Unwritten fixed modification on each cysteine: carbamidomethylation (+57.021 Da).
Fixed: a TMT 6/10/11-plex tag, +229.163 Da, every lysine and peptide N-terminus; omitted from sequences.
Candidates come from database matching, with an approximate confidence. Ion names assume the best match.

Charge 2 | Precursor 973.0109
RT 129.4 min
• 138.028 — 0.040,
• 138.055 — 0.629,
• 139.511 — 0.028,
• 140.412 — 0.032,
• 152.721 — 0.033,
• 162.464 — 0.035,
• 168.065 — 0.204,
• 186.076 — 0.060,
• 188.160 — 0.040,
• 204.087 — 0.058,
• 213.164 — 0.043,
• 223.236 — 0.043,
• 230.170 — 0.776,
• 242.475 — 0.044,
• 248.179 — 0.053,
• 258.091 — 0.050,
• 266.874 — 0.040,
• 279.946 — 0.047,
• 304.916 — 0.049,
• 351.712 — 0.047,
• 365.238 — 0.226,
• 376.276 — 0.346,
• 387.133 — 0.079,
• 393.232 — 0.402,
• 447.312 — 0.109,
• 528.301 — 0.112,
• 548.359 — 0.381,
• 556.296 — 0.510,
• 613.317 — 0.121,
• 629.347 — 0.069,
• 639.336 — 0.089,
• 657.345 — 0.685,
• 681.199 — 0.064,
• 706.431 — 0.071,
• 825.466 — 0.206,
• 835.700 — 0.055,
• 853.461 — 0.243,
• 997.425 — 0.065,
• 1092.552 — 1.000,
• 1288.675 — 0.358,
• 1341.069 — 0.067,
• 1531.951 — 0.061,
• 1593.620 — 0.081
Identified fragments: y1 +K at 376.276 | y2 +A at 447.312 | y3 +T at 548.359 | y5 +SA at 706.431 | y8 +PCE at 1092.552 | y10 +PV at 1288.675 | b1 +Y at 393.232 | b2 +Y at 556.296 | b3 +T at 657.345 | b5 +PV at 853.461 | b3-H2O at 639.336 | a1 at 365.238 | a2 at 528.301 | a3 at 629.347 | a5 at 825.466 | PC internal at 258.091 | PCE internal at 387.133 | cleaved tag at 230.170
Top hit: YYTPVPCESATAK
How sure: confident, 99%
Other candidates: none
Mods: only the fixed ones; Calculated monoisotopic mass: 1944.0068 Da; Error: +0.2 ppm; Cleavages seen: 8 of 12; Protein's organism: Homo sapiens; Measured neutral mass: 1944.007 Da

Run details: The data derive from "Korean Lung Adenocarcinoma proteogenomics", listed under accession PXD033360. The sample was obtained from Homo sapiens. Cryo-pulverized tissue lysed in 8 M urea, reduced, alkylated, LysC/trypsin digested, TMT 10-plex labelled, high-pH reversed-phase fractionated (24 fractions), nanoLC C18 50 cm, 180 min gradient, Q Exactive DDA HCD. Sample details: material: lung tissue; clinical group: never-smoker lung adenocarcinoma without EGFR or ALK alteration; extract: tryptic peptides, high-pH reversed-phase fraction, global proteome; fraction: 21. Protease for the digest: trypsin. Spectra from Q Exactive, fragmentation method HCD.